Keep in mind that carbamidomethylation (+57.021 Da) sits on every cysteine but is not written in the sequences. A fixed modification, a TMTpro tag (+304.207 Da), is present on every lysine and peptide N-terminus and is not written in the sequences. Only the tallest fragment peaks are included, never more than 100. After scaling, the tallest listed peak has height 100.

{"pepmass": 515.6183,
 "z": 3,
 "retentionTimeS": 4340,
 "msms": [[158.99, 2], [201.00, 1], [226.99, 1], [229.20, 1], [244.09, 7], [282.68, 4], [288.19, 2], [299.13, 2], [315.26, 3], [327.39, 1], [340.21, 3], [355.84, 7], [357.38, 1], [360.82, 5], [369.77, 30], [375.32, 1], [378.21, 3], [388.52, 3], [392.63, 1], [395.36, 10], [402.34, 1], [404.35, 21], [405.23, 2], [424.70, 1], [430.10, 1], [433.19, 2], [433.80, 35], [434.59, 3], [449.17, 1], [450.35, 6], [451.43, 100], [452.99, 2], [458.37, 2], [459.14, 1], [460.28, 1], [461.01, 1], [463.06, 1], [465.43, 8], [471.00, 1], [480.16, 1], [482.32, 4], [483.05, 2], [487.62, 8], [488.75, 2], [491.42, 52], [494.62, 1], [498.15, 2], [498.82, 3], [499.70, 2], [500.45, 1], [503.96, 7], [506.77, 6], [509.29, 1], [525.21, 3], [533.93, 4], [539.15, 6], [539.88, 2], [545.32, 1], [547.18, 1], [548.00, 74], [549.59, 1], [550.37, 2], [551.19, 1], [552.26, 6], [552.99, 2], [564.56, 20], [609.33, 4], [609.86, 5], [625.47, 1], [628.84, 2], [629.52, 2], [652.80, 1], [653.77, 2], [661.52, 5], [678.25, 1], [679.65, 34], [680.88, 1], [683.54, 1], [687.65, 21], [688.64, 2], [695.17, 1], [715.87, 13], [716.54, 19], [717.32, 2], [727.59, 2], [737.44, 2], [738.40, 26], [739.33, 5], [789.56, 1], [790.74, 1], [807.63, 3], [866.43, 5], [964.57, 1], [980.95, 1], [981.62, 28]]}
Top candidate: CSWQDLK
Probability correct: 90%
Modifications: only the fixed ones; Elemental formula: C56[13C]14H111N13[15N]4O19S; Calculated mass: 1543.8314 Da; Share of listed intensity explained: 67%; Bond coverage: 6 of 6; Neutral mass: 1543.833 Da; Residues the ladder does not order: none
Peak annotations:
451.43 y1
564.56 y2
679.65 y3
807.63 y4
404.35 y4^2
465.43 b1
552.26 b2
738.40 b3
369.77 b3^2
866.43 b4
433.80 b4^2
981.62 b5
491.42 b5^2
548.00 b6^2
661.52 y3-H2O
395.36 y4-H2O^2
739.33 b3 isotope

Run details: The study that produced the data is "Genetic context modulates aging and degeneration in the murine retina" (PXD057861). Species sampled: Mus musculus. Experimental condition: material: retina; mixed conditions: nine mouse strains at 4, 12 and 18 months, both sexes, plus pooled carrier channel. Digestion: trypsin. How were the spectra acquired? On Orbitrap Eclipse, using CID. MS2 resolution: low (0.5 m/z tolerance).